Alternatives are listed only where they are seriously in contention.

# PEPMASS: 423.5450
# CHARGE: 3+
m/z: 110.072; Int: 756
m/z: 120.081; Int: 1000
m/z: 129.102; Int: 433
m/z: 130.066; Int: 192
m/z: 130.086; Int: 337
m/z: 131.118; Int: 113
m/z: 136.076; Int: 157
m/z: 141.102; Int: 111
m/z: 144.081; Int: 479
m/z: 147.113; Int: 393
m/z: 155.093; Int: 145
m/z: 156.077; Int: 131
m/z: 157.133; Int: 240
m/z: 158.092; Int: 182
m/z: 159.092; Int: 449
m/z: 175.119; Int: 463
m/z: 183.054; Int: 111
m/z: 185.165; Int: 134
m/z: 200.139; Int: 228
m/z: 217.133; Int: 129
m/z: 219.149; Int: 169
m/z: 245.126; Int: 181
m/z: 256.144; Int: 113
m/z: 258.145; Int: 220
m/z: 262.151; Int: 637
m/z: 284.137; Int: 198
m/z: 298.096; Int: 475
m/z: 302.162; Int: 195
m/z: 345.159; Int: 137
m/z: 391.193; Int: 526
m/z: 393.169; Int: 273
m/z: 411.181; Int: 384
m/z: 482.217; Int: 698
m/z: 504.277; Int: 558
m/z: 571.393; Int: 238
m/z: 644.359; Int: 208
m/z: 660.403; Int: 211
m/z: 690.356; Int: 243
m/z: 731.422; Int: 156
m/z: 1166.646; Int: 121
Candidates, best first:
* HC[Carbamidomethyl]LAPWIESR, probability 0.50
* HC[Carbamidomethyl]IAPWIESR, probability 0.50
Leucine and isoleucine cannot be told apart here.
Measured neutral mass: 1267.613 Da
Peak identities, taking the likeliest candidate: 110.07 (imm. H) | 482.22 (b4) | 262.15 (y2) | 504.28 (y4) | 391.19 (y3) | 298.10 (b2) | 175.12 (y1) | 159.09 (imm. W) | 411.18 (b3) | 393.17 (b3-H2O) | 690.36 (y5) | 284.14 (PW internal) | 158.09 (y1-NH3) | 245.13 (y2-NH3) | 345.16 (C[Carbamidomethyl]LA internal) | 256.14 (PW-CO internal)

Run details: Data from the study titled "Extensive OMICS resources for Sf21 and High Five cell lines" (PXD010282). Species in the dataset: Spodoptera frugiperda and Trichoplusia ni. The sample: strain: Sf21; material: cells; extract: tryptic peptides, high pH reversed-phase prefractionated; method: MaxQuant Andromeda peak list, HCD FTMS. Enzymatic digestion was performed using trypsin. These are deconvoluted peaks, so an ion of higher charge, the precursor included, can appear at its 1+ m/z.